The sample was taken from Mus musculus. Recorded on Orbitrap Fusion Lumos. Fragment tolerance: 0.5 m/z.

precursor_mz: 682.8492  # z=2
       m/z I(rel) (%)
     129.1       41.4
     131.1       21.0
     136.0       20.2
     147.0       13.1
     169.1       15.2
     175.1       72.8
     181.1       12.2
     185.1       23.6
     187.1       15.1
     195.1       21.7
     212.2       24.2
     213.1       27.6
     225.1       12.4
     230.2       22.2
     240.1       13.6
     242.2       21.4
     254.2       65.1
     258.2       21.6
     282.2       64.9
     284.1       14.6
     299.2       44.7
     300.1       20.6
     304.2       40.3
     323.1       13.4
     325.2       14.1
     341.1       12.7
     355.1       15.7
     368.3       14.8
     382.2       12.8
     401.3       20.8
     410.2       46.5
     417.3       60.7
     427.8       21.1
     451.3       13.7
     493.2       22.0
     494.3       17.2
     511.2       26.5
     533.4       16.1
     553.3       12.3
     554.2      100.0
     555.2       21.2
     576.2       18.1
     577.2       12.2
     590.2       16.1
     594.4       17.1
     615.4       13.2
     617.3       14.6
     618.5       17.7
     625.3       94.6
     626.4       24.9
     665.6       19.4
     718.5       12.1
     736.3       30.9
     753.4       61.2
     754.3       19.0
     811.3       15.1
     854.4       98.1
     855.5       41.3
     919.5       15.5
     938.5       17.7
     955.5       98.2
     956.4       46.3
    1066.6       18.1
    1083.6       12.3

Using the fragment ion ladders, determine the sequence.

The precursor ion (m/z 682.8492, charge 2+) has a neutral mass of 1363.684 Da.

Reading from the C-terminal end, the y series starts at water plus a proton (19.018):
y1 175.1: +156.1 = R
y2 304.2: +129.1 = E
y3 417.3: +113.1 = L/I
y4 554.2: +136.9 = H
y5 625.3: +71.1 = A
y6 753.4: +128.1 = K/Q
y7 854.4: +101.0 = T
y8 955.5: +101.1 = T
y9 1083.6: +128.1 = K/Q
From the end of the y ladder to the whole peptide (MH+): 281.1 = a gap, not read here

From the N-terminus, the b series, with one proton (1.007) as its origin:
b2 169.1: +168.1 = possibly A + P
b3 282.2: +113.1 = L/I
b4 410.2: +128.0 = K/Q
b5 511.2: +101.0 = T
b 811.3: +300.1 = possibly H + Y, or N + W

Combined: <gap 168.1>L(K/Q)TT(K/Q)AHLER. These steps give only the mass of each gap. Read L as L or I.

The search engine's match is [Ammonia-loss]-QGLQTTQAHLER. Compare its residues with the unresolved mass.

168.1 Da is [Ammonia-loss]-QG, whose residues add up to 168.053.
The whole peptide comes to 1363.684 Da, against 1363.684 measured.

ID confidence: 0.99
Matched peaks:
  169.1 b2
  175.1 y1
  254.2 a3
  282.2 b3
  304.2 y2
  382.2 a4
  410.2 b4
  417.3 y3
  427.8 y7 2+
  493.2 b5-H2O
  511.2 b5
  554.2 y4
  555.2 y4 isotope
  625.3 y5
  626.4 y5 isotope
  753.4 y6
  754.3 y6 isotope
  811.3 b8
  854.4 y7
  855.5 y7 isotope
  955.5 y8
  956.4 y8 isotope
  1083.6 y9